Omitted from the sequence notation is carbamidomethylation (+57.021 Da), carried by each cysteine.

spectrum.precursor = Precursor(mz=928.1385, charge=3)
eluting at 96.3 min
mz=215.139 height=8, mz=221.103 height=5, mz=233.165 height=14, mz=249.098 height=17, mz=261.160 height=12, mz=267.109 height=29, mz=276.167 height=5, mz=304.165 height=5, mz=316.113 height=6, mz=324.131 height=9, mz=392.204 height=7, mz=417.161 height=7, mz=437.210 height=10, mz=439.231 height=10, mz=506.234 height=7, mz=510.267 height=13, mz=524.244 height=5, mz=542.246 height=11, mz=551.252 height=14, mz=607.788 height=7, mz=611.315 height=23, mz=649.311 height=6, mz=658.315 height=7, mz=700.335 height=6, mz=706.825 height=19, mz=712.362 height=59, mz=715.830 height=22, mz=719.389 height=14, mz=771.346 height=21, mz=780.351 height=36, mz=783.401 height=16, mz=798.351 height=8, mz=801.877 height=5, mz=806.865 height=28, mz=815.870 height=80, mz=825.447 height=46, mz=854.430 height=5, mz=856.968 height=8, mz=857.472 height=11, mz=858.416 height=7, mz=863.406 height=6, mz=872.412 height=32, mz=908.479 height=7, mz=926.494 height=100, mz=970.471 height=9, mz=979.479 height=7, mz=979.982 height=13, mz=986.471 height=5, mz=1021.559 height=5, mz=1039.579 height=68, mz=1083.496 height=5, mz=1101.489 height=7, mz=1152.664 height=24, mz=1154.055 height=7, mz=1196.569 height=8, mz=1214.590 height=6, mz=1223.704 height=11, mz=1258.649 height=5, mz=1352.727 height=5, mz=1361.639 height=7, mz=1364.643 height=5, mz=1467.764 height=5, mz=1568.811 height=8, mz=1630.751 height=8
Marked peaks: 926.494 y8, 815.870 b15(2+), 1039.579 y9, 712.362 y6, 825.447 y7, 780.351 b14(2+), 872.412 b16(2+), 267.109 b2, 806.865 b15-18(2+), 1152.664 y10, 611.315 y5, 715.830 b13(2+), 771.346 b14-18(2+), 706.825 b13-18(2+), 249.098 b2-18, 551.252 b10(2+), 510.267 y4, 979.982 b18(2+) iso1, 542.246 b10-18(2+), 1223.704 y11, 437.210 b4, 439.231 y3, 970.471 b18-18(2+), 324.131 b3, 1196.569 b11-18, 1568.811 y14, 215.139 internal-IT, 417.161 internal-TDEA, 979.479 b18(2+), 1101.489 b10, 607.788 b11(2+), 658.315 b12(2+), 506.234 b5-18, 908.479 y8-18, 316.113 internal-DEA, 649.311 b12-18(2+), 863.406 b16-18(2+), 1214.590 b11, 1258.649 y23(2+), 1021.559 y9-18, 986.471 b9, 1467.764 y13, 276.167 y2, 524.244 b5
Peptide call: EHGLSPDHIDITDEALLTLTTAYTR (prob. 0.99)
Molecular formula: C121H192N32O43 | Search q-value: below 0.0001 | Measured neutral mass: 2781.394 Da | Order taken from the database: E1-H2, P6-I9, T24-R25

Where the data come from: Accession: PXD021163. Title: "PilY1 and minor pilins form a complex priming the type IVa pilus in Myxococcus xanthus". In terms of species, the sample is from Myxococcus xanthus DK 1622. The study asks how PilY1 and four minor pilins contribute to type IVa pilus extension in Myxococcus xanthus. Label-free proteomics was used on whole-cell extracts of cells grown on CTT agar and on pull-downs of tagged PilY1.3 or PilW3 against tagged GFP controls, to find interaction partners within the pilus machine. Sample details: strain: DK1622 derivative. Enzyme: trypsin. The peptides were measured on Q Exactive.